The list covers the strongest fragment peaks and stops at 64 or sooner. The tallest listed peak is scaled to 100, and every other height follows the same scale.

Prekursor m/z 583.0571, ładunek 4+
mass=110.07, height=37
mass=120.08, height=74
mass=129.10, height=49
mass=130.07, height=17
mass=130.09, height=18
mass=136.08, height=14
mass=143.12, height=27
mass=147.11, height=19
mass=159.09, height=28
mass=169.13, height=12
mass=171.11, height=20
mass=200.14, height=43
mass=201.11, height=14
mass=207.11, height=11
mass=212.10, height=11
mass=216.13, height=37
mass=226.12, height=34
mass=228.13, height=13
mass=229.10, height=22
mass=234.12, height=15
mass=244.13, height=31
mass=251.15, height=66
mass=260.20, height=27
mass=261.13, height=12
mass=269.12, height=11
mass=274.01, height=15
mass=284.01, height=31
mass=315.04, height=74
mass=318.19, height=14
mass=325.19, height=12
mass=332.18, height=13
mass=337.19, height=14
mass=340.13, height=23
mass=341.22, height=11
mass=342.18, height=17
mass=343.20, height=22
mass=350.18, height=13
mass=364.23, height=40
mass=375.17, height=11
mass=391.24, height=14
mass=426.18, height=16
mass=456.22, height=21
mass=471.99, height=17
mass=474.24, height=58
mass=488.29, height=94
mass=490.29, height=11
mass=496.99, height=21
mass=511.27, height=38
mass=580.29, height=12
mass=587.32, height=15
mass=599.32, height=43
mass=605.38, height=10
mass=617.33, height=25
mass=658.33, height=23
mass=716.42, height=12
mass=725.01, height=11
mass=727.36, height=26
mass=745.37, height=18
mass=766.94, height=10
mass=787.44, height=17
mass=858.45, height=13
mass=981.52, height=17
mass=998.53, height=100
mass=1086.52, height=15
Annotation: {"147.11": "y_1", "260.20": "y_2", "391.24": "y_3", "488.29": "y_4", "617.33": "y_5", "787.44": "y_7", "998.53": "y_9", "251.15": "b_2", "364.23": "b_3", "511.27": "b_4", "658.33": "b_5", "745.37": "b_6", "858.45": "b_7", "129.10": "y_1-H2O", "130.09": "y_1-NH3", "599.32": "y_5-H2O", "727.36": "b_6-H2O", "143.12": "internal-GI-CO", "171.11": "internal-GI", "201.11": "internal-PM-CO", "212.10": "internal-PN", "216.13": "internal-DK-CO", "229.10": "internal-PM", "244.13": "internal-DK", "261.13": "internal-LM(ox)", "269.12": "internal-PNG", "342.18": "internal-PML", "343.20": "internal-DKV", "375.17": "internal-MDK", "474.24": "internal-MDKV", "110.07": "imm. H", "120.08": "imm. F"}
Putative peptide: LHLM(ox)FSLMDKVPNGIEPMLK
Confidence: 0.99
PTMs: oxidation on M4
Molecular formula: C105H173N25O28S3
Theoretical neutral mass: 2328.2044 Da
Precursor error: -2.2 ppm
Measured neutral mass: 2328.199 Da

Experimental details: The sample was obtained from Homo sapiens. Proteins were subjected to digestion with trypsin. Ion dissociation was performed by HCD.